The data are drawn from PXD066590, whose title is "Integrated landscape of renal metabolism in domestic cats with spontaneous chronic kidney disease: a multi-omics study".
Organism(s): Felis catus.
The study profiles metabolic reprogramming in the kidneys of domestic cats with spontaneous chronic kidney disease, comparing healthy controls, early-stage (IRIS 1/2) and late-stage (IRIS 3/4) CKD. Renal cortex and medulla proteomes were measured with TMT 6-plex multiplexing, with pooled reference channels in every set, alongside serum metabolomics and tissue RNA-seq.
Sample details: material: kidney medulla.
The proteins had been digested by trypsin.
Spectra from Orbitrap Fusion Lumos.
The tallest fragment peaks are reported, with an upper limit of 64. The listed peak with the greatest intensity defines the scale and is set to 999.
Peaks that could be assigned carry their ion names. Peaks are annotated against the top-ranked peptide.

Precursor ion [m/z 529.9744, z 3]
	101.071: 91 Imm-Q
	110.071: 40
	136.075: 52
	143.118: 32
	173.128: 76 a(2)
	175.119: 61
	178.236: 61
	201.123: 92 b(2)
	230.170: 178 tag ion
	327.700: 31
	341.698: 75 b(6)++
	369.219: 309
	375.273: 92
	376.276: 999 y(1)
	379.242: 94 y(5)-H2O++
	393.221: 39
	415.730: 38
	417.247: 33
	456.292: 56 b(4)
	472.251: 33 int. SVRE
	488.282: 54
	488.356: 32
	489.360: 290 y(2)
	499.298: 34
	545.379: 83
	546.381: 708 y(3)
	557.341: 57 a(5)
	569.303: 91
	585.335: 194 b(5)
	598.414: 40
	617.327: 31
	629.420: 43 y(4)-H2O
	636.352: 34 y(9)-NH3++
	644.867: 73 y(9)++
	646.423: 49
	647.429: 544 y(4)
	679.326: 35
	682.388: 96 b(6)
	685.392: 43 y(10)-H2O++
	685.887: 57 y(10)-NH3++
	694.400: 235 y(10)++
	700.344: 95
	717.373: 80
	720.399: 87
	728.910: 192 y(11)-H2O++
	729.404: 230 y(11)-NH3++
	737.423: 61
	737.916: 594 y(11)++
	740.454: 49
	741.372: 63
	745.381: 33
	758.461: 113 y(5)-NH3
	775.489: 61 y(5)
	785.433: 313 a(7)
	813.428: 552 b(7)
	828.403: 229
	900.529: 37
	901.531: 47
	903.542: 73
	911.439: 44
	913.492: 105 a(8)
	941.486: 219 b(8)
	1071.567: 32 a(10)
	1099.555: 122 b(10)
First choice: ISVREPMQTGIK(+229.16)
How sure: very strong
Alternative assignments: none
Modified residues: a TMT 6/10/11-plex tag on K12
Molecular formula: C66[13C]4H123N18[15N]O20S
Precursor mass error: -0.2 ppm
Backbone bonds with an ion: 11 of 11
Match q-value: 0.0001
From protein: ATP synthase subunit alpha (ATP5F1A, A0ABI7YD11)
Protein positions: 183-194
Organism: Felis catus
Residues the ladder does not order: none